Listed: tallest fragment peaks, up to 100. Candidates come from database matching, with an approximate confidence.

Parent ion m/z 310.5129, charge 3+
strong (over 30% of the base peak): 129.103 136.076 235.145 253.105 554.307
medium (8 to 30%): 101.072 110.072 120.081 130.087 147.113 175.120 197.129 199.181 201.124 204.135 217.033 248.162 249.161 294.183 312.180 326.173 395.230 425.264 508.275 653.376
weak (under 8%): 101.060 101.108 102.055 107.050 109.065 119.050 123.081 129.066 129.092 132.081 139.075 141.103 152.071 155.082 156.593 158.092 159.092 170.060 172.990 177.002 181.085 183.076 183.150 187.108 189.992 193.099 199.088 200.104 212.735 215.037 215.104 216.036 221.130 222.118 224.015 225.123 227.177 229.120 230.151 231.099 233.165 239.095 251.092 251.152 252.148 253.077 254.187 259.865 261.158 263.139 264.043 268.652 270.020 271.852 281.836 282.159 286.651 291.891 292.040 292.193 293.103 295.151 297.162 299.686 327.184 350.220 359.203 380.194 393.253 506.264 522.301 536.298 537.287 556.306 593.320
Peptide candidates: {"LYVELHR": "99%"}
Precursor error: +4.1 ppm | Backbone bonds with an ion: 5 of 6 | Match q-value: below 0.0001
Marked peaks: 102.055 = imm. E, 110.072 = imm. H, 136.076 = imm. Y, 156.593 = y2++, 158.092 = y1-NH3+, 175.120 = y1+, 249.161 = a2+, 268.652 = y4-H2O++, 295.151 = y2-NH3+, 312.180 = y2+, 380.194 = internal-ELH, 425.264 = y3+, 536.298 = y4-H2O+, 554.307 = y4+, 653.376 = y5+

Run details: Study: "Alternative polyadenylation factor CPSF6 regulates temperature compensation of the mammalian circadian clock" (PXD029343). Source species: Homo sapiens. Experimental condition: strain: U-2 OS; material: cells. Digestion enzyme: trypsin. Which instrument and fragmentation? Q Exactive HF and HCD.